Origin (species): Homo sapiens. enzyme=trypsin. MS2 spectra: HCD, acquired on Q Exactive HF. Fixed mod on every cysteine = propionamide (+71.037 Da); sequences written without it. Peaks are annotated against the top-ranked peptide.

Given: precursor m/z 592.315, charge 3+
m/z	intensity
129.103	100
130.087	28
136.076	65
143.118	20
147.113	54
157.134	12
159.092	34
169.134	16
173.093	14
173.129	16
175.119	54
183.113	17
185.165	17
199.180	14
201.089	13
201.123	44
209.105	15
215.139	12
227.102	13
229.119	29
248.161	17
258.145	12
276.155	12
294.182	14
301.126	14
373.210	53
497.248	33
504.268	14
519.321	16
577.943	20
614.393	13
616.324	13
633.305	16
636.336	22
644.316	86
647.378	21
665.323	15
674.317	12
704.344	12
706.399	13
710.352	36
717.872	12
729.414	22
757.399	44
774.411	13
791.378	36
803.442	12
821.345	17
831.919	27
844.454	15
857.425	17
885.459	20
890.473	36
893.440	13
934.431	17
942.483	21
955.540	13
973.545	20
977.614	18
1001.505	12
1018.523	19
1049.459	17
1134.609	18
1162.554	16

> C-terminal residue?
Lysine, written K.

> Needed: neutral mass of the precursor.
With 1.00728 as the proton mass, (m/z − 1.00728) × 3 = 1773.923 Da.

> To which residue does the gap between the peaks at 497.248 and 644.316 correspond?
The difference is 147.068, which corresponds to phenylalanine (F), residue mass 147.068.

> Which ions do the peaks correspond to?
{"y1": 147.113, "y2": 248.161, "y6": 647.378, "y8": 890.473, "b4": 497.248, "b5": 644.316, "b6": 757.399, "b7": 885.459, "b8": 942.483, "y1-18": 129.103, "y1-17": 130.087, "y4-17(2+)": 201.123, "y9-17": 1001.505, "a5": 616.324, "internal-TAVT": 373.210, "imm(W)": 159.092}

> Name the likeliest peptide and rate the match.
NRPEFLQGWQTAVTK (0.99)